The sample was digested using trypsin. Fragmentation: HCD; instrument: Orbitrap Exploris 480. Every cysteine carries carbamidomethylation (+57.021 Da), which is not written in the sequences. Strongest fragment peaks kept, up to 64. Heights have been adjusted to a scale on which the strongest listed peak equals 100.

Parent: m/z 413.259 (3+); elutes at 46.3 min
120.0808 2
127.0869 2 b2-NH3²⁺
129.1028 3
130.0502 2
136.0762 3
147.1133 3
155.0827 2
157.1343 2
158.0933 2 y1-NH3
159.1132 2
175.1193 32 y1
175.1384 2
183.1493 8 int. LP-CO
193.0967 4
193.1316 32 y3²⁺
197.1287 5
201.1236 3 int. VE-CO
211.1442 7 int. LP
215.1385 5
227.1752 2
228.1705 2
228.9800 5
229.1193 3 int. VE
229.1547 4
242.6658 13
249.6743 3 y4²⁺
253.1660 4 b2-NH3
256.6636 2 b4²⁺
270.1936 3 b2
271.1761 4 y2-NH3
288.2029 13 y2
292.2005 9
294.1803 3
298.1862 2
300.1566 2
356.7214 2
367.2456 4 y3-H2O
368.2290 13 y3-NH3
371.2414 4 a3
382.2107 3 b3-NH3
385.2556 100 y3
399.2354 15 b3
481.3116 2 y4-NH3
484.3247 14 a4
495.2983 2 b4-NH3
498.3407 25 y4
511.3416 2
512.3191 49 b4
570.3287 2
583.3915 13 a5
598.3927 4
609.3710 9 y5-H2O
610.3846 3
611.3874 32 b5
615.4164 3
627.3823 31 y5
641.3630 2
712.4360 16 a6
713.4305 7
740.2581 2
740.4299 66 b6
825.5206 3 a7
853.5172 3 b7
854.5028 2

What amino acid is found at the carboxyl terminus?
R, arginine.

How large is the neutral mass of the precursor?
The neutral mass is 1236.755 Da, from (m/z − 1.00728) × 3.

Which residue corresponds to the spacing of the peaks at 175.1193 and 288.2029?
It works out to 113.0836, which fits leucine or isoleucine (L/I) (residue mass 113.0841).

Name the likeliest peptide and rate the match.
* IRELVELPLR, 0.99

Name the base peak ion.
The ion observed at m/z 385.2556 is y3. It represents the last 3 residues (PLR), charge 1+.

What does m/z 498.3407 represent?
The peak at m/z 498.3407 is the ion y4, which here means the last 4 residues (LPLR), charge 1+.

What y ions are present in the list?
y1, y2, y3, y4 and y5.

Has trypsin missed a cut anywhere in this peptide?
Yes; the enzyme missed 1, after R2.